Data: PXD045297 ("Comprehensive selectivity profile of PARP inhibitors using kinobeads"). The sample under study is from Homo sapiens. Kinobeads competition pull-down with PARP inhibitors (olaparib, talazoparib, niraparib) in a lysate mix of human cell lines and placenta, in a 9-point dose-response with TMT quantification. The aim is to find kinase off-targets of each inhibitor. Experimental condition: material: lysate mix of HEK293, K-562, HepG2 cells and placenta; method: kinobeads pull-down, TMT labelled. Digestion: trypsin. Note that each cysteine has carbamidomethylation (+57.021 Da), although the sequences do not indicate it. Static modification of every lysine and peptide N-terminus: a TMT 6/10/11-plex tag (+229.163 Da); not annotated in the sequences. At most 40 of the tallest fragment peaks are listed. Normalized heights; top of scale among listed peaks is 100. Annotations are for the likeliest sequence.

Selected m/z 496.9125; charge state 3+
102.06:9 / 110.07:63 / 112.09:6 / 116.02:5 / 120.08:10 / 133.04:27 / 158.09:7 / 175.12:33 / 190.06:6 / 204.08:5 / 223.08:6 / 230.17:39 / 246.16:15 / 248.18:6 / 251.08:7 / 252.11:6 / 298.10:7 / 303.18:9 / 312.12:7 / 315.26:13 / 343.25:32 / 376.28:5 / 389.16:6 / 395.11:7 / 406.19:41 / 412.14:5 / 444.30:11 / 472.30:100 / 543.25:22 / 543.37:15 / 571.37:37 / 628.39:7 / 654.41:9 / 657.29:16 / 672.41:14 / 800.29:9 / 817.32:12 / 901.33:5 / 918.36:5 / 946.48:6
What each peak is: 472.30 -> b2 | 110.07 -> imm(H) | 406.19 -> y3 | 230.17 -> intact tag | 571.37 -> b3 | 175.12 -> y1 | 343.25 -> b1 | 133.04 -> imm(C(cam)) | 543.25 -> y4 | 657.29 -> y5 | 543.37 -> a3 | 246.16 -> y2 | 672.41 -> b4 | 315.26 -> a1 | 817.32 -> y6 | 444.30 -> a2 | 800.29 -> y6-NH3 | 102.06 -> imm(E) | 298.10 -> int(HC) | 158.09 -> y1-NH3 | 389.16 -> y3-NH3 | 252.11 -> int(NH) | 946.48 -> b6 | 112.09 -> imm(R-NH3) | 918.36 -> y7 | 412.14 -> int(CNH)
Top candidate: IEVTCNHCAR (confidence 99%)
Modified residues: only the fixed ones | Formula: C57[13C]4H102N19[15N]O19S2 | Share of listed intensity explained: 85% | Cleavages seen: 9 of 9 | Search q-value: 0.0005 | Source protein: Zinc finger protein 687 (ZNF687, Q8N1G0) | Observed mass: 1487.716 Da | Order taken from the database: none